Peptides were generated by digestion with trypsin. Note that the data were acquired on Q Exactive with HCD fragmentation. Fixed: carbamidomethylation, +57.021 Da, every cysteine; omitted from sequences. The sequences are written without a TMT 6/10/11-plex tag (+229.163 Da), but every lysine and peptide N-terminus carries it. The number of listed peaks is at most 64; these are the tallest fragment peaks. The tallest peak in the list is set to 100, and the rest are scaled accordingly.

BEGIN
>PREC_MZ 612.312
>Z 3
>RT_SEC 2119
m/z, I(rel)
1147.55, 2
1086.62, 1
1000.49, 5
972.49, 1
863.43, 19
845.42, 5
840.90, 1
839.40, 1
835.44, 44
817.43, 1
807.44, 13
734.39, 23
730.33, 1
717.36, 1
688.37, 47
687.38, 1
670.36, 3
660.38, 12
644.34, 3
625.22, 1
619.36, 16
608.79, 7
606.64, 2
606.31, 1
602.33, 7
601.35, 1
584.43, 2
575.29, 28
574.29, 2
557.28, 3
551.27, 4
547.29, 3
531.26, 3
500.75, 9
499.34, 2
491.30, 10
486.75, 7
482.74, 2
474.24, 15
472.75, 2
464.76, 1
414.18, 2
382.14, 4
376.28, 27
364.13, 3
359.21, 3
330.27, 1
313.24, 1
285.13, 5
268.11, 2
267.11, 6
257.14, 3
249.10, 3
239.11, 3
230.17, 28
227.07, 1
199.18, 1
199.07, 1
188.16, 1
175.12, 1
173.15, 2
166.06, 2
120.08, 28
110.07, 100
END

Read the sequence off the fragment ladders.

Neutral mass 1833.914 Da (precursor m/z 612.312, 3+).

Stepping through the y ions from the C-terminus, beginning from water plus a proton (19.018):
y1 376.28: +357.26 = K(+229.16)
y2 491.30: +115.02 = D
y3 619.36: +128.06 = Q
y4 734.39: +115.03 = D
y5 863.43: +129.04 = E
y6 1000.49: +137.06 = H
y7 1147.55: +147.06 = F
How far from the last y ion to MH+? 687.37 = an unassigned stretch

We read the b series from the N-terminus, starting from a proton (1.007):
b1 359.21: +358.20 = E with the terminal +229.16
b2 474.24: +115.03 = D
b3 575.29: +101.05 = T
b4 688.37: +113.08 = L/I
b5 835.44: +147.07 = F
b6 972.49: +137.05 = H

Assigned peptide EDTLFHEDQDK, theoretical mass 1833.915 Da. Telling L from I takes more than these masses.

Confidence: 0.99
Peaks accounted for:
376.28  y1
491.30  y2
619.36  y3
734.39  y4
863.43  y5
1000.49  y6
500.75  y6^2
1147.55  y7
574.29  y7^2
359.21  b1
474.24  b2
575.29  b3
688.37  b4
835.44  b5
972.49  b6
486.75  b6^2
551.27  b7^2
608.79  b8^2
730.33  b10^2
601.35  y3-18
602.33  y3-17
717.36  y4-17
845.42  y5-18
557.28  b3-18
670.36  b4-18
817.43  b5-18
547.29  a3
660.38  a4
807.44  a5
606.31  prec-18^3
606.64  prec-17^3
239.11  internal HE-28
249.10  internal HE-18
257.14  internal FH-28
267.11  internal HE
285.13  internal FH
364.13  internal HED-18
382.14  internal HED
414.18  internal FHE
110.07  imm(H)
120.08  imm(F)
230.17  cleaved tag